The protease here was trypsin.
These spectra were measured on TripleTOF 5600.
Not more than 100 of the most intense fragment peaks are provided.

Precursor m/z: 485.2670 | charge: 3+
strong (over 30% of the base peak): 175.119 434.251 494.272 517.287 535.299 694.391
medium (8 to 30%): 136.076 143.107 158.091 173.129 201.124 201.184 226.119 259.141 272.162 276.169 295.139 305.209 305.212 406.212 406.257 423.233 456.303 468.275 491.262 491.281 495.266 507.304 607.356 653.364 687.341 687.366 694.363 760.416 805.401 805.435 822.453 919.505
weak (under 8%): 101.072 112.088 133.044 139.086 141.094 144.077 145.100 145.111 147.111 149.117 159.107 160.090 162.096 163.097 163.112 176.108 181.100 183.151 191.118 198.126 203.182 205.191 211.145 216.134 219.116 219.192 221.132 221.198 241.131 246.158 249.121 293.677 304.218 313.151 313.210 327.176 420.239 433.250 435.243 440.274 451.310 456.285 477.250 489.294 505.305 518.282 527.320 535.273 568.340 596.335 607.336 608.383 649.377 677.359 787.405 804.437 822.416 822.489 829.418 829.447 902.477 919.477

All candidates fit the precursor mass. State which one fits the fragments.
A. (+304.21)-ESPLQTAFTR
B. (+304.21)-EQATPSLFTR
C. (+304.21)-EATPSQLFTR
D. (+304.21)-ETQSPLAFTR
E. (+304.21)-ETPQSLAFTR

Answer: E

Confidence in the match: firm, 99%
Interpreted peaks: {"imm Q": 101.072, "imm R-NH3": 112.088, "y1-NH3": 158.091, "int SL-CO": 173.129, "y1": 175.119, "int PQ-CO": 198.126, "int SL": 201.124, "int PQ": 226.119, "y2-NH3": 259.141, "int SLA": 272.162, "y2": 276.169, "int PQS-H2O": 295.139, "cleaved tag": 305.212, "int PQS": 313.151, "y3-NH3": 406.212, "a1": 406.257, "y3": 423.233, "b1": 434.251, "y4-NH3": 477.250, "y4": 494.272, "a2": 507.304, "b2-H2O": 517.287, "b2": 535.299, "y5": 607.356, "y6-NH3": 677.359, "y6": 694.391, "b4": 760.416, "y7-H2O": 804.437, "y7-NH3": 805.435, "y7": 822.453, "b5-H2O": 829.447, "y8-NH3": 902.477, "y8": 919.505}